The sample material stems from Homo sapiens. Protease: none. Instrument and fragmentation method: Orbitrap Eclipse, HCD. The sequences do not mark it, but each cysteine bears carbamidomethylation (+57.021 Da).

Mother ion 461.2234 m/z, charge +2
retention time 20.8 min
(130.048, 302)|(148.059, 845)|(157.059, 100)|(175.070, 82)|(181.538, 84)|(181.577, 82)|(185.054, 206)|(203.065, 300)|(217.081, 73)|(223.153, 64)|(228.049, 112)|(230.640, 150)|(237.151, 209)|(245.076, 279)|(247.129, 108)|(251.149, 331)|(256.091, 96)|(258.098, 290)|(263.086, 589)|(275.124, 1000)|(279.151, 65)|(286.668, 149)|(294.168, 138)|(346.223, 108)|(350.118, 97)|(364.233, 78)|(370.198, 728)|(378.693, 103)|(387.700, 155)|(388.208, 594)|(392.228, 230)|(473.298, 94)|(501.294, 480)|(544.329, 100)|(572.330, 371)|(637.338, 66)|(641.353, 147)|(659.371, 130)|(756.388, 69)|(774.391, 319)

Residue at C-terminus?
It is glutamate (E).

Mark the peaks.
{"148.06": "y1", "263.09": "y2", "350.12": "y3", "275.12": "b2", "388.21": "b3", "501.29": "b4", "251.15": "b4²⁺", "572.33": "b5", "286.67": "b5²⁺", "659.37": "b6", "774.39": "b7", "387.70": "b7²⁺", "130.05": "y1-H2O", "245.08": "y2-H2O", "370.20": "b3-H2O", "641.35": "b6-H2O", "756.39": "b7-H2O", "378.69": "b7-H2O²⁺", "247.13": "a2", "473.30": "a4", "175.07": "int SD-CO", "185.05": "int SD-H2O", "203.07": "int SD", "364.23": "int HLL"}

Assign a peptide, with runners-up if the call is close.
HHLLASDE - secure

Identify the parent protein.
Lipocalin-1 (LCN1, P31025), residues 19 to 26; it is shared, with other genes numbering 1.

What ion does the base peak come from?
For m/z 275.124, the assignment is b2: the first 2 residues (HH), charge 1+.